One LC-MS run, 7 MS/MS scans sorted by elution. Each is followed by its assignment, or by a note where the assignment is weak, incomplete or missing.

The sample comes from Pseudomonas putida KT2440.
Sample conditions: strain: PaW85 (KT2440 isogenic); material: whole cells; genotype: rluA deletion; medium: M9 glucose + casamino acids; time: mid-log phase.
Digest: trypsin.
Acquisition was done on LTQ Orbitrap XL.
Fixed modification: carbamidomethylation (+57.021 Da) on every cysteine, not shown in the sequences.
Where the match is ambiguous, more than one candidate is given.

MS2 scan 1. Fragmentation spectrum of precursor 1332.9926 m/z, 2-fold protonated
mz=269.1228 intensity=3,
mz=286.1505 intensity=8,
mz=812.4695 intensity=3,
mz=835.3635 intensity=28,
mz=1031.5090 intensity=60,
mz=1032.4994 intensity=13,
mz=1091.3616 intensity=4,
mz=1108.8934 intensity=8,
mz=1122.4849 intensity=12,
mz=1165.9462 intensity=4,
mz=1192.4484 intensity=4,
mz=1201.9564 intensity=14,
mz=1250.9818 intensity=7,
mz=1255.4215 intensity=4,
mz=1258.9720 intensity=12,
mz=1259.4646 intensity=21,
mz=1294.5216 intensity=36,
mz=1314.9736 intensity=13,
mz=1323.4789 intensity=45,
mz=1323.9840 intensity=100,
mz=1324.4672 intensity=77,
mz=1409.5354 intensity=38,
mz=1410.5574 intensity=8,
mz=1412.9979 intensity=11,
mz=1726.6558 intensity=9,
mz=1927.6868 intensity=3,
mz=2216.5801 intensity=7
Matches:
1. ERPEHADSAEGDDSNDSDSSDNADE with an M+1 precursor [0.85]
2. ERPEHAESADGDDSNDSDSSDNADE with an M+1 precursor [0.05]
Backbone bonds with an ion: 9 of 24
Species: Pseudomonas putida
Order taken from the database: E1-R2, P3-D7, S8-E10, G11-D12, S14-D18, S19-D21, A23-D24
Ion assignments under the best match:
mz=269.1228 intensity=3 id=b2-NH3,
mz=286.1505 intensity=8 id=b2,
mz=812.4695 intensity=3 id=?,
mz=835.3635 intensity=28 id=b7,
mz=1031.5090 intensity=60 id=?,
mz=1032.4994 intensity=13 id=?,
mz=1091.3616 intensity=4 id=?,
mz=1108.8934 intensity=8 id=b21^2,
mz=1122.4849 intensity=12 id=b10,
mz=1165.9462 intensity=4 id=b22^2,
mz=1192.4484 intensity=4 id=b23-H2O^2,
mz=1201.9564 intensity=14 id=?,
mz=1250.9818 intensity=7 id=?,
mz=1255.4215 intensity=4 id=y12,
mz=1258.9720 intensity=12 id=b24^2,
mz=1259.4646 intensity=21 id=y24-NH3^2,
mz=1294.5216 intensity=36 id=b12,
mz=1314.9736 intensity=13 id=?,
mz=1323.4789 intensity=45 id=p-H2O^2,
mz=1323.9840 intensity=100 id=p-NH3^2,
mz=1324.4672 intensity=77 id=?,
mz=1409.5354 intensity=38 id=b13,
mz=1410.5574 intensity=8 id=?,
mz=1412.9979 intensity=11 id=?,
mz=1726.6558 intensity=9 id=?,
mz=1927.6868 intensity=3 id=b18,
mz=2216.5801 intensity=7 id=?

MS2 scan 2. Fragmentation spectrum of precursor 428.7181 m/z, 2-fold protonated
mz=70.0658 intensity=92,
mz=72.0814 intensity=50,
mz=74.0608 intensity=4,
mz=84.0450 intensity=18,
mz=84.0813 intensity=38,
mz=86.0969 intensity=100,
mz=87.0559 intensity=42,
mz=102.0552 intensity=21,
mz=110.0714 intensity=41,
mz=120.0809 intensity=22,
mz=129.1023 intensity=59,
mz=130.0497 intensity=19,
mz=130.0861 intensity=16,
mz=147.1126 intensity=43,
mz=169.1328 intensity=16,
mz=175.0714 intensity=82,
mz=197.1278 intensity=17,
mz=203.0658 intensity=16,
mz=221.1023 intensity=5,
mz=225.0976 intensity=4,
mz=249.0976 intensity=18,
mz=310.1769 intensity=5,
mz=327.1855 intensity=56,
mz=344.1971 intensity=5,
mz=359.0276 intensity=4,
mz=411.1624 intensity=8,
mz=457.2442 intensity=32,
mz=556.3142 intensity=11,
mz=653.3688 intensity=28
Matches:
1. DSPVFYK with an M+1 precursor [0.99]
Backbone bonds with an ion: 5 of 6
Species: Pseudomonas putida
Order taken from the database: D1-S2
Ion assignments:
mz=70.0658 intensity=92 id=imm. P,
mz=72.0814 intensity=50 id=imm. V,
mz=74.0608 intensity=4 id=?,
mz=84.0450 intensity=18 id=?,
mz=84.0813 intensity=38 id=imm. K-NH3,
mz=86.0969 intensity=100 id=?,
mz=87.0559 intensity=42 id=?,
mz=102.0552 intensity=21 id=?,
mz=110.0714 intensity=41 id=?,
mz=120.0809 intensity=22 id=imm. F,
mz=129.1023 intensity=59 id=y1-H2O,
mz=130.0497 intensity=19 id=?,
mz=130.0861 intensity=16 id=y1-NH3,
mz=147.1126 intensity=43 id=y1,
mz=169.1328 intensity=16 id=internal PV-CO,
mz=175.0714 intensity=82 id=a2,
mz=197.1278 intensity=17 id=internal PV,
mz=203.0658 intensity=16 id=b2,
mz=221.1023 intensity=5 id=?,
mz=225.0976 intensity=4 id=?,
mz=249.0976 intensity=18 id=?,
mz=310.1769 intensity=5 id=y2,
mz=327.1855 intensity=56 id=y5^2,
mz=344.1971 intensity=5 id=internal PVF,
mz=359.0276 intensity=4 id=?,
mz=411.1624 intensity=8 id=?,
mz=457.2442 intensity=32 id=y3,
mz=556.3142 intensity=11 id=y4,
mz=653.3688 intensity=28 id=y5

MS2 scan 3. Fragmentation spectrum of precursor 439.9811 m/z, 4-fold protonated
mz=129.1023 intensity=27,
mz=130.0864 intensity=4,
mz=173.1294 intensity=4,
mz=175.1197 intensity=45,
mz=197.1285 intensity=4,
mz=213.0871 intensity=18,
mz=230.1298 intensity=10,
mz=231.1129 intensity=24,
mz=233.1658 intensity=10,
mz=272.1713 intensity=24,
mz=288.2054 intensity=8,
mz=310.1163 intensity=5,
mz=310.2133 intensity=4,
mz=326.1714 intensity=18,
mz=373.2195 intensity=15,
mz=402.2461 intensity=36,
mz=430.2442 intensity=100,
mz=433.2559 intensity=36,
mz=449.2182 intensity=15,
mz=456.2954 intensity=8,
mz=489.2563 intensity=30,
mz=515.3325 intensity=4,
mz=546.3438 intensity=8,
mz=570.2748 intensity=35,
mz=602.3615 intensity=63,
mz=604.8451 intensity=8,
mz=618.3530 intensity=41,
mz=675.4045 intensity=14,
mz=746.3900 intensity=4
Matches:
1. NRFAVGDHLELMTPR with an M+1 precursor [0.98]
Backbone bonds with an ion: 7 of 14
Species: Pseudomonas putida
Order taken from the database: N1-A4, V5-H8, L11-M12
Ion assignments:
mz=129.1023 intensity=27 id=?,
mz=130.0864 intensity=4 id=?,
mz=173.1294 intensity=4 id=?,
mz=175.1197 intensity=45 id=y1,
mz=197.1285 intensity=4 id=?,
mz=213.0871 intensity=18 id=?,
mz=230.1298 intensity=10 id=?,
mz=231.1129 intensity=24 id=?,
mz=233.1658 intensity=10 id=?,
mz=272.1713 intensity=24 id=y2,
mz=288.2054 intensity=8 id=?,
mz=310.1163 intensity=5 id=internal GDH,
mz=310.2133 intensity=4 id=?,
mz=326.1714 intensity=18 id=?,
mz=373.2195 intensity=15 id=y3,
mz=402.2461 intensity=36 id=?,
mz=430.2442 intensity=100 id=y7^2,
mz=433.2559 intensity=36 id=?,
mz=449.2182 intensity=15 id=b8^2,
mz=456.2954 intensity=8 id=?,
mz=489.2563 intensity=30 id=b4,
mz=515.3325 intensity=4 id=?,
mz=546.3438 intensity=8 id=?,
mz=570.2748 intensity=35 id=b10^2,
mz=602.3615 intensity=63 id=?,
mz=604.8451 intensity=8 id=?,
mz=618.3530 intensity=41 id=?,
mz=675.4045 intensity=14 id=?,
mz=746.3900 intensity=4 id=y6

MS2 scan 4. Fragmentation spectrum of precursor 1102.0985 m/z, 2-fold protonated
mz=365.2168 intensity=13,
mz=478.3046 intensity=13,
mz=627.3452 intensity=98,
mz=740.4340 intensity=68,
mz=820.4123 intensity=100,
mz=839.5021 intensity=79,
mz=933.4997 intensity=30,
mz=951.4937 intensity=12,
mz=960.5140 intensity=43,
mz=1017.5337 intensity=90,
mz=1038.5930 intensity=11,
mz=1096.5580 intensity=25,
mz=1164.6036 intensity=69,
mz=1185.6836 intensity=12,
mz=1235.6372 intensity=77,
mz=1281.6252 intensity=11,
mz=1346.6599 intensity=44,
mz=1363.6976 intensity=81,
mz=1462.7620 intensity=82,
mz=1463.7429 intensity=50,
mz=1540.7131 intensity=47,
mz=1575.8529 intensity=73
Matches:
1. LGKDNVLVQAFGPQAADLFAK with an M+1 precursor [0.90]
Backbone bonds with an ion: 9 of 20
Species: Pseudomonas putida
Order taken from the database: L1-V6, P13-D17, F19-K21
Ion assignments:
mz=365.2168 intensity=13 id=y3,
mz=478.3046 intensity=13 id=y4,
mz=627.3452 intensity=98 id=b6,
mz=740.4340 intensity=68 id=b7,
mz=820.4123 intensity=100 id=?,
mz=839.5021 intensity=79 id=b8,
mz=933.4997 intensity=30 id=?,
mz=951.4937 intensity=12 id=?,
mz=960.5140 intensity=43 id=y9,
mz=1017.5337 intensity=90 id=y10,
mz=1038.5930 intensity=11 id=b10,
mz=1096.5580 intensity=25 id=?,
mz=1164.6036 intensity=69 id=y11,
mz=1185.6836 intensity=12 id=?,
mz=1235.6372 intensity=77 id=y12,
mz=1281.6252 intensity=11 id=?,
mz=1346.6599 intensity=44 id=y13-NH3,
mz=1363.6976 intensity=81 id=y13,
mz=1462.7620 intensity=82 id=y14,
mz=1463.7429 intensity=50 id=?,
mz=1540.7131 intensity=47 id=?,
mz=1575.8529 intensity=73 id=y15

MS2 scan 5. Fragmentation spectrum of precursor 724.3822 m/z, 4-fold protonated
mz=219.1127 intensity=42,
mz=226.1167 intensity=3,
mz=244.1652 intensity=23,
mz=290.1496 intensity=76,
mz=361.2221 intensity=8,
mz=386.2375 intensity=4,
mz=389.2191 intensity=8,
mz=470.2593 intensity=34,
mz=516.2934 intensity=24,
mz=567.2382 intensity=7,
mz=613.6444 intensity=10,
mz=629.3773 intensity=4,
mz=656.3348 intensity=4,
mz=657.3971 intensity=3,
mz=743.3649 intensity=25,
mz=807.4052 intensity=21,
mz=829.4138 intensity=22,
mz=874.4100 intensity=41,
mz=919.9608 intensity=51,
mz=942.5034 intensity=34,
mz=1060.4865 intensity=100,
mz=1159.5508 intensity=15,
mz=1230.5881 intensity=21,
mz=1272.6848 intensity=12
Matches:
1. AGSDKLAWLLPGAPDEPLAEMEVDKLK with an M+1 precursor [0.60]
2. other [0.40]
Ion assignments:
mz=219.1127 intensity=42 id=?,
mz=226.1167 intensity=3 id=internal PGA,
mz=244.1652 intensity=23 id=?,
mz=290.1496 intensity=76 id=?,
mz=361.2221 intensity=8 id=?,
mz=386.2375 intensity=4 id=?,
mz=389.2191 intensity=8 id=?,
mz=470.2593 intensity=34 id=?,
mz=516.2934 intensity=24 id=?,
mz=567.2382 intensity=7 id=internal PGAPDE,
mz=613.6444 intensity=10 id=y17^3,
mz=629.3773 intensity=4 id=?,
mz=656.3348 intensity=4 id=?,
mz=657.3971 intensity=3 id=?,
mz=743.3649 intensity=25 id=?,
mz=807.4052 intensity=21 id=y14^2,
mz=829.4138 intensity=22 id=b8,
mz=874.4100 intensity=41 id=?,
mz=919.9608 intensity=51 id=y17^2,
mz=942.5034 intensity=34 id=b9,
mz=1060.4865 intensity=100 id=?,
mz=1159.5508 intensity=15 id=?,
mz=1230.5881 intensity=21 id=?,
mz=1272.6848 intensity=12 id=y11

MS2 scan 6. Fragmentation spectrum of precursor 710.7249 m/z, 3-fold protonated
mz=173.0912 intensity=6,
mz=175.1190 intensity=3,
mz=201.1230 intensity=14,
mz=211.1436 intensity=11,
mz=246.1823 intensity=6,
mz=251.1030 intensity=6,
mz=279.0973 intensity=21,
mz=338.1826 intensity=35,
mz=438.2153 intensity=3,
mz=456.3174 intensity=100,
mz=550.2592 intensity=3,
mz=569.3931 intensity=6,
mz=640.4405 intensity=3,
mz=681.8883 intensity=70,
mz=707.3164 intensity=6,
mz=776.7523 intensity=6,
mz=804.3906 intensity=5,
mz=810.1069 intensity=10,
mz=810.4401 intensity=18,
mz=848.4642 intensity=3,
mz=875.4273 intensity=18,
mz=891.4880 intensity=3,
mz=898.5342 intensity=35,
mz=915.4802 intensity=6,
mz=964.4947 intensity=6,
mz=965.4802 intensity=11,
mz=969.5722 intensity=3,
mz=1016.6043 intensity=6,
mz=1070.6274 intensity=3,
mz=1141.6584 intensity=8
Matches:
1. YDVGALANAIATAGNSAIPLVK with an M+1 precursor [0.99]
Backbone bonds with an ion: 10 of 21
Order taken from the database: Y1-D2, V3-N8, G14-S16, A17-I18, P19-L20, V21-K22
Ion assignments:
mz=173.0912 intensity=6 id=internal AT,
mz=175.1190 intensity=3 id=?,
mz=201.1230 intensity=14 id=?,
mz=211.1436 intensity=11 id=internal IP,
mz=246.1823 intensity=6 id=y2,
mz=251.1030 intensity=6 id=a2,
mz=279.0973 intensity=21 id=b2,
mz=338.1826 intensity=35 id=?,
mz=438.2153 intensity=3 id=?,
mz=456.3174 intensity=100 id=y4,
mz=550.2592 intensity=3 id=?,
mz=569.3931 intensity=6 id=?,
mz=640.4405 intensity=3 id=y6,
mz=681.8883 intensity=70 id=?,
mz=707.3164 intensity=6 id=?,
mz=776.7523 intensity=6 id=?,
mz=804.3906 intensity=5 id=b8,
mz=810.1069 intensity=10 id=?,
mz=810.4401 intensity=18 id=?,
mz=848.4642 intensity=3 id=?,
mz=875.4273 intensity=18 id=b9,
mz=891.4880 intensity=3 id=?,
mz=898.5342 intensity=35 id=y9,
mz=915.4802 intensity=6 id=?,
mz=964.4947 intensity=6 id=?,
mz=965.4802 intensity=11 id=?,
mz=969.5722 intensity=3 id=y10,
mz=1016.6043 intensity=6 id=?,
mz=1070.6274 intensity=3 id=y11,
mz=1141.6584 intensity=8 id=y12

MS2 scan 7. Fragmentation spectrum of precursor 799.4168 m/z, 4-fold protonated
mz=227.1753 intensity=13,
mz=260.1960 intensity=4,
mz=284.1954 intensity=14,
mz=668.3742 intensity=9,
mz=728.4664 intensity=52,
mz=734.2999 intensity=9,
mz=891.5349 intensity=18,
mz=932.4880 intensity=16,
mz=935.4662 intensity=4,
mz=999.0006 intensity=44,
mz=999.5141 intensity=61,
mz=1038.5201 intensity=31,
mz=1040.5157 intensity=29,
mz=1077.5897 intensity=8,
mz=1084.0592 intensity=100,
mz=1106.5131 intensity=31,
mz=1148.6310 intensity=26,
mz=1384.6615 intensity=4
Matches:
1. GAGLNAAIPDSAYEAVGASLGSAADAYGAQLVLK with an M+3 precursor [0.40]
2. GAGLNAAIPDSAYEAVGASIGSAADAYGAQLVLK with an M+3 precursor [0.20]
3. other [0.40]
Ion assignments under the best match:
mz=227.1753 intensity=13 id=?,
mz=260.1960 intensity=4 id=y2,
mz=284.1954 intensity=14 id=?,
mz=668.3742 intensity=9 id=b8,
mz=728.4664 intensity=52 id=y7,
mz=734.2999 intensity=9 id=?,
mz=891.5349 intensity=18 id=y8,
mz=932.4880 intensity=16 id=?,
mz=935.4662 intensity=4 id=?,
mz=999.0006 intensity=44 id=?,
mz=999.5141 intensity=61 id=?,
mz=1038.5201 intensity=31 id=b12,
mz=1040.5157 intensity=29 id=?,
mz=1077.5897 intensity=8 id=y10,
mz=1084.0592 intensity=100 id=?,
mz=1106.5131 intensity=31 id=?,
mz=1148.6310 intensity=26 id=y11,
mz=1384.6615 intensity=4 id=?